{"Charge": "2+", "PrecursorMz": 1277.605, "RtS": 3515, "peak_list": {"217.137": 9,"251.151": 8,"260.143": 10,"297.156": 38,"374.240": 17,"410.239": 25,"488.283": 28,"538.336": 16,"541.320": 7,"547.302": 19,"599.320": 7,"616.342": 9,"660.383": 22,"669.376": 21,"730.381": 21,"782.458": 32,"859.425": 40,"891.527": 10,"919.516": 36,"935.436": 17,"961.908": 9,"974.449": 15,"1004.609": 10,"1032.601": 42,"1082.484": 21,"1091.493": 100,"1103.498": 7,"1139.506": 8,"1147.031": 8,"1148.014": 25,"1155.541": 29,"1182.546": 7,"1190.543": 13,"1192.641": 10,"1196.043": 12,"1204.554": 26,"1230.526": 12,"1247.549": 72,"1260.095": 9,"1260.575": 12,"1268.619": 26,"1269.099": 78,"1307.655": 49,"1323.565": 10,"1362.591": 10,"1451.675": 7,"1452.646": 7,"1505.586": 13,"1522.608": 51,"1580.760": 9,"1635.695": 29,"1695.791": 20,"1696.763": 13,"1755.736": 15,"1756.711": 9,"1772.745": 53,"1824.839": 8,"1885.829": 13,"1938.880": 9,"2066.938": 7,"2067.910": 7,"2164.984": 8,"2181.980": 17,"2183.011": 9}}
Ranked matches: {"LMKPAQIHIC(cam)DGSEDENQNNIK": 0.99}
Molecular formula: C105H172N32O38S2; Intensity explained: 91%; Backbone bonds with an ion: 19 of 21
Labelled peaks:
mz,ion
217.14,a2
251.15,int IH
260.14,int MK
297.16,int PAQ
374.24,y3
410.24,int PAQI
488.28,y4
541.32,b5
547.30,int PAQIH
599.32,y5-NH3
616.34,y5
660.38,int PAQIHI
669.38,b6
730.38,y6
782.46,b7
859.43,y7
891.53,a8
919.52,b8
974.45,y8
1004.61,a9
1032.60,b9
1082.48,b19-NH3^2+
1091.49,y19^2+
1103.50,y9
1139.51,b20-NH3^2+
1147.03,y20-NH3^2+
1148.01,b20^2+
1155.54,y20^2+
1190.54,y10
1192.64,b10
1196.04,b21-NH3^2+
1204.55,b21^2+
1230.53,y11-NH3
1247.55,y11
1268.62,parent-H2O^2+
1269.10,parent-NH3^2+
1307.66,b11
1362.59,y12
1505.59,y13-NH3
1522.61,y13
1580.76,b14
1635.70,y14
1695.79,b15
1755.74,y15-NH3
1772.75,y15
1824.84,b16
1885.83,y16
1938.88,b17
2066.94,b18
2067.91,y18-NH3
2164.98,y19-NH3
2181.98,y19

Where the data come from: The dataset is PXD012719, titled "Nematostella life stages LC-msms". Taxonomy: Nematostella vectensis. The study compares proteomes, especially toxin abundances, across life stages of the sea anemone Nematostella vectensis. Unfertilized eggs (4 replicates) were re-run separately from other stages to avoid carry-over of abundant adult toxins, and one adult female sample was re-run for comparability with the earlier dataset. Digestion was done with trypsin. Measured on Q Exactive (HCD).